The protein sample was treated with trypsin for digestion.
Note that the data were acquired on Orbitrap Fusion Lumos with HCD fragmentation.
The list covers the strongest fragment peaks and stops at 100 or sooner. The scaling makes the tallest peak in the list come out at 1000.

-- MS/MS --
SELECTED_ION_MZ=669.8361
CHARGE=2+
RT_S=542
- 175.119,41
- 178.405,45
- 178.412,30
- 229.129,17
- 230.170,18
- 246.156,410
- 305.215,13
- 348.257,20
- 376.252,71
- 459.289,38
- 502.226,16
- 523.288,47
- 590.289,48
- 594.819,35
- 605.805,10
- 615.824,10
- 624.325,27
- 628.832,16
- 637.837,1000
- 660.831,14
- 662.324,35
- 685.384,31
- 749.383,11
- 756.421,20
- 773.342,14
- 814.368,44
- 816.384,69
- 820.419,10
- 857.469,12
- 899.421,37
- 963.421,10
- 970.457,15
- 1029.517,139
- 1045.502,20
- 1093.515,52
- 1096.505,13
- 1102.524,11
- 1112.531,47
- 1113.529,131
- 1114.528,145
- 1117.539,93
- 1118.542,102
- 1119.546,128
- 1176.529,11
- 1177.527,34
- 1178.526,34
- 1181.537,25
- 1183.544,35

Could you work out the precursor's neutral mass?
Neutral mass: 1337.658 Da; formula: (m/z − 1.00728) × 2.

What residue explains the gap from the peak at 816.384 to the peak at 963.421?
Gap of 147.037 observed, consistent with residue mass 147.035 for methionine (M) with oxidation.

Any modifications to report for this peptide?
Modified: yes (a TMTpro tag on the N-terminus and oxidation on M2).

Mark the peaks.
175.119 = y1 | 246.156 = y2 | 590.289 = y6 | 816.384 = y8 | 963.421 = y9 | 376.252 = b1 | 523.288 = b2 | 749.383 = b4 | 820.419 = b5 | 1093.515 = b8 | 229.129 = y2-NH3 | 502.226 = y5-NH3 | 899.421 = y9-CH4SO | 459.289 = b2-CH4SO | 685.384 = b4-CH4SO | 756.421 = b5-CH4SO | 857.469 = b6-CH4SO | 1029.517 = b8-CH4SO | 348.257 = a1 | 637.837 = precursor-CH4SO++ | 660.831 = precursor-H2O++ | 305.215 = whole tag

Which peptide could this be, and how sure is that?
[+304.2071]-AM[+15.9949]PEATGDAR (0.99)

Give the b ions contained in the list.
b1, b2, b4, b5 and b8.

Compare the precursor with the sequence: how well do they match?
The calculated m/z is 669.8358, so the error is +0.5 ppm.